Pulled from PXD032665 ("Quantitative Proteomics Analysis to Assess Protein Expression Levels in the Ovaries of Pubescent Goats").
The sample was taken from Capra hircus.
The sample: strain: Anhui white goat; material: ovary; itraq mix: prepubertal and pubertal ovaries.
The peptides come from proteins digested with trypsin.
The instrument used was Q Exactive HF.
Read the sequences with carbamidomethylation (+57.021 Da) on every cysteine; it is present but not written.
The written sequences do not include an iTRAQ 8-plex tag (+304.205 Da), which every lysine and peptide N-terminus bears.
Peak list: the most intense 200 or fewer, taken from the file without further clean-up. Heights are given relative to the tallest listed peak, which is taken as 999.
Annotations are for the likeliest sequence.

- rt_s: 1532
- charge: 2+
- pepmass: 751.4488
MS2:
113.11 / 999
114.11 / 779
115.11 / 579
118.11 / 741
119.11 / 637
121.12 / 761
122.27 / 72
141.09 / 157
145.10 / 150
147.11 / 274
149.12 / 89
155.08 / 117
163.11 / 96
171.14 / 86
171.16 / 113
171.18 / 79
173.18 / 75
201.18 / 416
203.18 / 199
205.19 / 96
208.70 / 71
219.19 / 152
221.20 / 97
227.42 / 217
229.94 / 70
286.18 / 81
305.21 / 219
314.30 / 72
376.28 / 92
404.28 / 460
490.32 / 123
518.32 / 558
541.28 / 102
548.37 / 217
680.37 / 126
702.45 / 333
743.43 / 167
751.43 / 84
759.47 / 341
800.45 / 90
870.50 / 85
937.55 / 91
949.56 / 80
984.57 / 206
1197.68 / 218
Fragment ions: 548.37 y2+; 702.45 y4+; 759.47 y5+; 984.57 y7+; 404.28 b1+; 518.32 b2+; 743.43 b4+; 800.45 b5+; 870.50 y6-NH3+; 376.28 a1+; 490.32 a2+; 155.08 int(GP); 305.21 intact tag; 113.11 reporter ion; 114.11 reporter ion; 115.11 reporter ion; 118.11 reporter ion; 119.11 reporter ion; 121.12 reporter ion
Top candidate: VNPQGPGPK
Reliability: high, 98%
Molecular formula: C53[13C]14H112N18[15N]2O18
Monoisotopic mass: 1500.8874 Da
Mass error: -2.9 ppm
Intensity explained: 69%
Bonds covered: 5 of 8
Precursor neutral mass: 1500.883 Da